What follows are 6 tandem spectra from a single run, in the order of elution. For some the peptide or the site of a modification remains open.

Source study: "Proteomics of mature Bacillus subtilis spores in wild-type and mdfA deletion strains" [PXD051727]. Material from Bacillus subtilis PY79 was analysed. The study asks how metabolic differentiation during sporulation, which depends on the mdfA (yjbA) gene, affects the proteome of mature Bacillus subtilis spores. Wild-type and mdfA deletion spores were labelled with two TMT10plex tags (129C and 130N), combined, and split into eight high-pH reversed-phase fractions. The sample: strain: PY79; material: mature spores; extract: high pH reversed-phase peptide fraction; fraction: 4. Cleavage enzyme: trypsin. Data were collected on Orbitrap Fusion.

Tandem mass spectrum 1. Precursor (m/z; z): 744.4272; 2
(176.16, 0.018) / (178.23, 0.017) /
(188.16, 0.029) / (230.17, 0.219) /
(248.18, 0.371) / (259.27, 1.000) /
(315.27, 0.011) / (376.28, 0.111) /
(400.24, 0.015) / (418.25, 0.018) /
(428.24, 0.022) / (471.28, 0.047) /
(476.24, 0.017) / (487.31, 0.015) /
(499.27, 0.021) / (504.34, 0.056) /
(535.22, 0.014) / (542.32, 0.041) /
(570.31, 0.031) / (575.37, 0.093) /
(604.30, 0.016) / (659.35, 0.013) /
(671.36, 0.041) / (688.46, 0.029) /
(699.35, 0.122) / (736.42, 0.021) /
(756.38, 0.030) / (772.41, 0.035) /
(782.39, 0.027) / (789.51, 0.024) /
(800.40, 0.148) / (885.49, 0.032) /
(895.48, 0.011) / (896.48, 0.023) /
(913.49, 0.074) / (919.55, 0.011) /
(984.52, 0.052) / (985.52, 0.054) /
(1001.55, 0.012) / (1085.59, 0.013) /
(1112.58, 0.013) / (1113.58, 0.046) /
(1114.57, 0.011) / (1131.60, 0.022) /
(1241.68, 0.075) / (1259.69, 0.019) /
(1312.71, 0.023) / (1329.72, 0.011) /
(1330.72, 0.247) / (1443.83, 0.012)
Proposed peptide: [TMT6plex]-Q[Ammonia-loss]SAAETIAQK[TMT6plex]
Chance of being right: 75%
Peak annotations: [(230.17, "intact tag"), (800.40, "b6+"), (699.35, "b5+"), (376.28, "y1+"), (575.37, "y3+"), (913.49, "b7+"), (504.34, "y2+"), (985.52, "b8+ isotope"), (984.52, "b8+"), (471.28, "a3+"), (542.32, "a4+"), (671.36, "a5+"), (772.41, "a6+"), (885.49, "a7+"), (570.31, "b4+"), (688.46, "y4+"), (782.39, "b6-H2O+"), (789.51, "y5+"), (428.24, "b2+"), (499.27, "b3+"), (487.31, "y2-NH3+"), (400.24, "a2+"), (1112.58, "b9+"), (895.48, "b7-H2O+")]

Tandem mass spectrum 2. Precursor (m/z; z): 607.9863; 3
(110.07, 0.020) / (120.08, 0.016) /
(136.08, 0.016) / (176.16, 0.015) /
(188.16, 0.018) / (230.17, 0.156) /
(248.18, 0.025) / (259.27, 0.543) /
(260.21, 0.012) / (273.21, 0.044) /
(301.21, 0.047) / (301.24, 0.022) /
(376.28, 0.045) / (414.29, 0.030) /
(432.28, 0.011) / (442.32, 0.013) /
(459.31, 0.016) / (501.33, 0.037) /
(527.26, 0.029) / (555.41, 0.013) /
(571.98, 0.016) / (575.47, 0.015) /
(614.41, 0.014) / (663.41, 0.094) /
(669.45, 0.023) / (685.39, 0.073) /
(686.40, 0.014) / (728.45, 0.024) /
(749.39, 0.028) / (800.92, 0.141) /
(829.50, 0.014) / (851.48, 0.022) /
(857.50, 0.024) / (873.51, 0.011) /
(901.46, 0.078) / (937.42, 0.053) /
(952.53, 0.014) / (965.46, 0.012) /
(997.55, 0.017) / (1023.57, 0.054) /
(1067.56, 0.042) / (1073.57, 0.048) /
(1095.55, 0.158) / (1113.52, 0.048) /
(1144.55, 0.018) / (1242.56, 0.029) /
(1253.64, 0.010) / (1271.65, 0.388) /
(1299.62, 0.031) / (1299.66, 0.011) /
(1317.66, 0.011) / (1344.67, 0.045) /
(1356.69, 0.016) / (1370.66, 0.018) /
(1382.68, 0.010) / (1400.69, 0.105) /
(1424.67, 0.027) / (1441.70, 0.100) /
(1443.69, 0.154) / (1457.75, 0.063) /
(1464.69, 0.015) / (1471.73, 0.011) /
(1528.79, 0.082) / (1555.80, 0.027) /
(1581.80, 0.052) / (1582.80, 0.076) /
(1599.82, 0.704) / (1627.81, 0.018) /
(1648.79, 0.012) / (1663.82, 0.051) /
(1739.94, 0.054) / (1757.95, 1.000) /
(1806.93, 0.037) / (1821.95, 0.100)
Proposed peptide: unknown

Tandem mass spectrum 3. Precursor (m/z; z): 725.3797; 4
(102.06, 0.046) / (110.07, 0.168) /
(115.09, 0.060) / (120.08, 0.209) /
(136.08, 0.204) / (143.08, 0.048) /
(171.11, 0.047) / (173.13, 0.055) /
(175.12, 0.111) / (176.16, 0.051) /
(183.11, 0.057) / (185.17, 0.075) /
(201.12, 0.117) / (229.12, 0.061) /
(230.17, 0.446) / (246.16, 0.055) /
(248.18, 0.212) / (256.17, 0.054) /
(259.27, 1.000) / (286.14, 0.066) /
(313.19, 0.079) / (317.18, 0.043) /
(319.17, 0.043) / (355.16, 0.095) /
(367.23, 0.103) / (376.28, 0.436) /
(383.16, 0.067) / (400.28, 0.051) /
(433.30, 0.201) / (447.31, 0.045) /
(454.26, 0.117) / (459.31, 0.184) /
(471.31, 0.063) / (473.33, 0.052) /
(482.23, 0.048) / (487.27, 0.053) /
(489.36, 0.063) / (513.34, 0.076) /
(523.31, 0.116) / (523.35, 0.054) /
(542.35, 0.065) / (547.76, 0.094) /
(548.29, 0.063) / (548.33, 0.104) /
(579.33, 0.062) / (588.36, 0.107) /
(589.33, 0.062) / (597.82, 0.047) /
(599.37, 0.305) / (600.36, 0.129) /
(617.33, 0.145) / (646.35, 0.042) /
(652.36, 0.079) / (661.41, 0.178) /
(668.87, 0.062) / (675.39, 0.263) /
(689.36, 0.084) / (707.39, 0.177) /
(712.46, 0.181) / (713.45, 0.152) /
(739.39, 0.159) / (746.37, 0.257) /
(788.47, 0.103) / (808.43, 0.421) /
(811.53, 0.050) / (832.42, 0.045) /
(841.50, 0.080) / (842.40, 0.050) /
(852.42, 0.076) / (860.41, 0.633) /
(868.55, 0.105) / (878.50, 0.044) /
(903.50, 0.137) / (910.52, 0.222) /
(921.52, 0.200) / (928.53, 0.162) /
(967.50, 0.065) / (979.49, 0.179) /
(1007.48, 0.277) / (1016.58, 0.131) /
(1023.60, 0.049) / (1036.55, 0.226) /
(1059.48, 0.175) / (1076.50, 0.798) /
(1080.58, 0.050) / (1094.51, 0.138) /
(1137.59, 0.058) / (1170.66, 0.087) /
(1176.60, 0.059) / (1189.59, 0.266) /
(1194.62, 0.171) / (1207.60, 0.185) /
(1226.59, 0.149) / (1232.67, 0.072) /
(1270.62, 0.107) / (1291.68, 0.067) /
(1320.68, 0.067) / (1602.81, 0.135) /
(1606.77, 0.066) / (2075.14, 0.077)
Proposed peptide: [TMT6plex]-HSYENFSLLNN[Deamidated]GLVIDLSEM[Oxidation]K[TMT6plex]
Chance of being right: 80%
Alternatives: [TMT6plex]-HSYENFSLLN[Deamidated]NGLVIDLSEM[Oxidation]K[TMT6plex] - 10%
Peak annotations, taking the likeliest candidate: [(1076.50, "b7-H2O+"), (860.41, "b5+"), (230.17, "intact tag"), (376.28, "y1+"), (1007.48, "b6+"), (1189.59, "b8-H2O+"), (675.39, "y10++"), (746.37, "b4+"), (120.08, "Imm-F"), (136.08, "Imm-Y"), (1207.60, "b8+"), (459.31, "y2-CH4SO+"), (979.49, "a6+"), (110.07, "Imm-H"), (739.39, "y4+"), (617.33, "b3+"), (1094.51, "b7+"), (903.50, "y6-CH4SO+"), (1016.58, "y7-CH4SO+"), (454.26, "b2+"), (523.31, "y2+"), (588.36, "y3-CH4SO+"), (788.47, "y5-CH4SO+"), (367.23, "b1+"), (547.76, "b7++"), (652.36, "y3+"), (1320.68, "b9+"), (1606.77, "b12+"), (286.14, "int(N[Deamidated]GL)"), (967.50, "y6+"), (589.33, "a3+"), (1080.58, "y7+"), (842.40, "b5-H2O+"), (102.06, "Imm-E"), (832.42, "a5+")]

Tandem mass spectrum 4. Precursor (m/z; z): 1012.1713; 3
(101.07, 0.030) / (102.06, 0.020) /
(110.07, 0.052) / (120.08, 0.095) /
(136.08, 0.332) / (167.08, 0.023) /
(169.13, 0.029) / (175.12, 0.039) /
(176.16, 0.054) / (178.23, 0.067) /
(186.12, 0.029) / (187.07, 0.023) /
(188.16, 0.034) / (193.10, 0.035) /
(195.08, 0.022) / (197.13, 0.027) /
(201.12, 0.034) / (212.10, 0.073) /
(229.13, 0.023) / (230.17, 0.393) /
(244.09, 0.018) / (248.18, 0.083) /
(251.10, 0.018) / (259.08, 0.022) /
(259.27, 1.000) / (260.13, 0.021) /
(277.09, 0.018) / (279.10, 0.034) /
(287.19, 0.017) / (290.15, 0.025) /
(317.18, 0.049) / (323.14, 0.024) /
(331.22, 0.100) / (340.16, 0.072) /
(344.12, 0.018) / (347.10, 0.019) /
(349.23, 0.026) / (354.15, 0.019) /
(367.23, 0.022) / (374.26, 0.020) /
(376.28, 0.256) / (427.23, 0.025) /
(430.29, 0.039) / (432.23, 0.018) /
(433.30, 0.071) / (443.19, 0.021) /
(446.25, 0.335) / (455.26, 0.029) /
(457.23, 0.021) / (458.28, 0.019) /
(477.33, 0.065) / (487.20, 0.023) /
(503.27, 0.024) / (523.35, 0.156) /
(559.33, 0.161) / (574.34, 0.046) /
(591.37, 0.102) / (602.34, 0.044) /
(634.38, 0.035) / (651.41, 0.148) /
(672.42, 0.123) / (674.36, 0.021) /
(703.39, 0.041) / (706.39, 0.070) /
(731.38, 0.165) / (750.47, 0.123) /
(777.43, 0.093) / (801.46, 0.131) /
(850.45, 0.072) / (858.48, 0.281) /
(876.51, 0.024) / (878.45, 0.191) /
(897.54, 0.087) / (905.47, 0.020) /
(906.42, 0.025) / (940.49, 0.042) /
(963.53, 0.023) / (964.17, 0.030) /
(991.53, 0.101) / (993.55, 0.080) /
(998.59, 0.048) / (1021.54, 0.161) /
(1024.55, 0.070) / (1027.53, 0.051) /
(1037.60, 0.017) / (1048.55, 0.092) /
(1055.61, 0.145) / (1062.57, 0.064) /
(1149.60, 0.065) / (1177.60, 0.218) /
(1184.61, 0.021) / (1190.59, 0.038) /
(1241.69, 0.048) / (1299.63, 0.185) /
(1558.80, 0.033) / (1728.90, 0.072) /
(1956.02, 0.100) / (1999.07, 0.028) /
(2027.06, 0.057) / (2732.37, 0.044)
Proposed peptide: [TMT6plex]-TN[Deamidated]GVEFLGEPNQM[Oxidation]EWGTFVQFK[TMT6plex] picked at isotope +1
Chance of being right: 55%
Alternatives: [TMT6plex]-TN[Deamidated]GVEFLGEPN[Deamidated]QM[Oxidation]EWGTFVQFK[TMT6plex] - 25%; [TMT6plex]-TN[Deamidated]GVEFLGEPNQ[Deamidated]M[Oxidation]EWGTFVQFK[TMT6plex] - 10%
Peak annotations, taking the likeliest candidate: [(230.17, "intact tag"), (446.25, "b2+"), (376.28, "y1+"), (1177.60, "b9+"), (878.45, "b6+"), (731.38, "b5+"), (523.35, "y2+"), (651.41, "y3+"), (1055.61, "y7+"), (750.47, "y4+"), (991.53, "b7+"), (331.22, "b1+"), (120.08, "Imm-F"), (1048.55, "b8+"), (897.54, "y5+"), (850.45, "a6+"), (340.16, "int(PNQ)"), (1149.60, "a9+"), (998.59, "y6+"), (1241.69, "y8+"), (574.34, "a4+"), (602.34, "b4+"), (703.39, "a5+"), (634.38, "y3-NH3+"), (101.07, "Imm-Q"), (503.27, "b3+"), (487.20, "int(PNQM[Oxidation])"), (963.53, "a7+"), (367.23, "y4-NH3++"), (102.06, "Imm-E"), (1037.60, "y7-H2O+")]

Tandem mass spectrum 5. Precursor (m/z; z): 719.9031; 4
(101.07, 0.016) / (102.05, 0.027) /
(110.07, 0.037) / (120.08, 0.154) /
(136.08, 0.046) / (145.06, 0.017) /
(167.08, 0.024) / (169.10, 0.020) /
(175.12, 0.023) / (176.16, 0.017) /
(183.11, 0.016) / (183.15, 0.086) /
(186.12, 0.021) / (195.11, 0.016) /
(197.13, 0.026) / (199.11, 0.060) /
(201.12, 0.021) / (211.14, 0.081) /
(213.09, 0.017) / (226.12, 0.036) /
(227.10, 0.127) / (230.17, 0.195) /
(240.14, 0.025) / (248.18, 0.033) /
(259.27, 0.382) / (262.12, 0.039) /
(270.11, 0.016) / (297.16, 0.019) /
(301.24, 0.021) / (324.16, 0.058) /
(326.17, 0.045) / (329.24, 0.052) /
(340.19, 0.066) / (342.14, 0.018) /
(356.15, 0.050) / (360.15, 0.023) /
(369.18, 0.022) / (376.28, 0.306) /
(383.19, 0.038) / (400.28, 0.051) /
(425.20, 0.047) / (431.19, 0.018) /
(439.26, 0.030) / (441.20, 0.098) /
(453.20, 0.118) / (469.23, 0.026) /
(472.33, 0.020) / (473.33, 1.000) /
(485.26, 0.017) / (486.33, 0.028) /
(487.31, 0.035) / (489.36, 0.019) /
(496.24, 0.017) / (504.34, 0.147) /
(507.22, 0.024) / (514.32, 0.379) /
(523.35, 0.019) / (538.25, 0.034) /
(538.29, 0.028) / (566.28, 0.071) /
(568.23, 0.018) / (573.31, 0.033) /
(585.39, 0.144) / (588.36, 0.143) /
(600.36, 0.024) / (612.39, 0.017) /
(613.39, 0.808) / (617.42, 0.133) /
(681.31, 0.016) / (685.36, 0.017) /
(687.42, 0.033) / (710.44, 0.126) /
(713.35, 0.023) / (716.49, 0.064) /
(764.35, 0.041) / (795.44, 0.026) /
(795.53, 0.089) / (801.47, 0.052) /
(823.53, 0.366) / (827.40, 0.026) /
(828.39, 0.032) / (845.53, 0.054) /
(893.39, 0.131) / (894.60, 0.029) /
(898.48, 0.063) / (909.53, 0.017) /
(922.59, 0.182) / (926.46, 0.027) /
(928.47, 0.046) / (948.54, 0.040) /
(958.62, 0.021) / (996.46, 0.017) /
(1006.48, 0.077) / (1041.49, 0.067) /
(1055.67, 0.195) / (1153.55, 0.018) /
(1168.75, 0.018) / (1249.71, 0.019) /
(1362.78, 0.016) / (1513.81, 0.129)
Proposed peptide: [TMT6plex]-VANVPIVPEVDPPEELFNVDPK[TMT6plex] picked at isotope +1
Chance of being right: 99%
Peak annotations: [(473.33, "y2+"), (613.39, "b4+"), (514.32, "b3+"), (823.53, "b6+"), (376.28, "y1+"), (230.17, "intact tag"), (922.59, "b7+"), (120.08, "Imm-F"), (585.39, "a4+"), (588.36, "y3+"), (1513.81, "y11+"), (227.10, "int(PE)"), (710.44, "b5+"), (453.20, "int(PPEE)"), (441.20, "int(PEVD)"), (795.53, "a6+"), (183.15, "int(PI-CO)"), (211.14, "int(PI)"), (566.28, "int(PPEEL)"), (199.11, "int(PE-CO)"), (324.16, "int(PPE)"), (801.47, "y5+"), (329.24, "b1+"), (400.28, "b2+"), (356.15, "int(PEE)"), (326.17, "int(VPE)"), (948.54, "y6+"), (262.12, "int(FN)"), (538.25, "int(PEVDP)"), (687.42, "y4+"), (439.26, "int(IVPE)"), (894.60, "a7+"), (486.33, "a3+"), (102.05, "Imm-E"), (469.23, "int(PEEL)"), (197.13, "int(VP)"), (713.35, "int(PPEELF)"), (301.24, "a1+"), (213.09, "int(DP)"), (195.11, "int(PP)"), (1362.78, "b11+")]

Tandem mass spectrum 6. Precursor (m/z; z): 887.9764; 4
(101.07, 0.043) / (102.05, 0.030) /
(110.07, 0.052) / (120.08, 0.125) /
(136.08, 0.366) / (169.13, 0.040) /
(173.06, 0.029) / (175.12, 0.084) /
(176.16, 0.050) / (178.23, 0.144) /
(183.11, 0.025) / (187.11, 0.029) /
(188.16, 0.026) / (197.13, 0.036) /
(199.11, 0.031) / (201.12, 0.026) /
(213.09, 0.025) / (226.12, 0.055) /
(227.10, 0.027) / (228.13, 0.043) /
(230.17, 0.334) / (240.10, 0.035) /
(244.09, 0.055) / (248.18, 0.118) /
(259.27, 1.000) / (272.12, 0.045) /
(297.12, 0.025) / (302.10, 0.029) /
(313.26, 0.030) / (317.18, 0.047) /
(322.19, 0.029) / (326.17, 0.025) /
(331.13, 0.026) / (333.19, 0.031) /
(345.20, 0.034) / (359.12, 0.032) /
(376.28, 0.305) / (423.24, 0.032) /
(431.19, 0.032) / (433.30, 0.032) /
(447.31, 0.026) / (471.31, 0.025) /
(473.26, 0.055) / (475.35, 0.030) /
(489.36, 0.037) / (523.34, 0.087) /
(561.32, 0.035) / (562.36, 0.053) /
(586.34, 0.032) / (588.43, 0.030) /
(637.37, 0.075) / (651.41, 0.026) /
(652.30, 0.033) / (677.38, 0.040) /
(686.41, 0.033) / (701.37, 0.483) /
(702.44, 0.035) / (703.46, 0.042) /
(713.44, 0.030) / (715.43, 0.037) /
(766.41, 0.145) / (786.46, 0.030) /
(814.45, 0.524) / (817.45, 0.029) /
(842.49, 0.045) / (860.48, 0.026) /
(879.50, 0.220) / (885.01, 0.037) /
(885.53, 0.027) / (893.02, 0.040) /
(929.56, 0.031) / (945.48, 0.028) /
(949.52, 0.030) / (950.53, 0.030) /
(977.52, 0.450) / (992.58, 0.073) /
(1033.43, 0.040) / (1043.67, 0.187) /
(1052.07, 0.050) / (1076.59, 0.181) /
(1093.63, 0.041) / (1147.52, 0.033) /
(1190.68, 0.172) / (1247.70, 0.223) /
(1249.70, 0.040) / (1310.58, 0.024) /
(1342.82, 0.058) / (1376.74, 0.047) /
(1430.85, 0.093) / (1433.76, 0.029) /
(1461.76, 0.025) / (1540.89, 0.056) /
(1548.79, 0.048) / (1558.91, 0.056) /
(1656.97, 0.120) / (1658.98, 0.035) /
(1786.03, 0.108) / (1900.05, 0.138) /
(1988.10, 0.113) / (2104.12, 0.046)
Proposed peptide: [TMT6plex]-DQLDLYVVGDVDSN[Deamidated]QVQSAIDK[TMT6plex]YFK[TMT6plex] picked at isotope +1
Chance of being right: 85%
Peak annotations: [(814.45, "b5+"), (701.37, "b4+"), (977.52, "b6+"), (136.08, "Imm-Y"), (230.17, "intact tag"), (376.28, "y1+"), (1043.67, "y4+"), (1076.59, "b7+"), (1900.05, "y12+"), (120.08, "Imm-F"), (1656.97, "y10+"), (523.34, "y2+"), (1342.82, "y7+"), (1540.89, "y9-NH3+"), (473.26, "b2+"), (272.12, "int(VGD)"), (101.07, "Imm-Q"), (893.02, "y11++"), (715.43, "y8++"), (345.20, "b1+"), (686.41, "y3+"), (586.34, "b3+"), (949.52, "a6+"), (950.53, "y12++"), (786.46, "a5+"), (331.13, "int(SN[Deamidated]Q)")]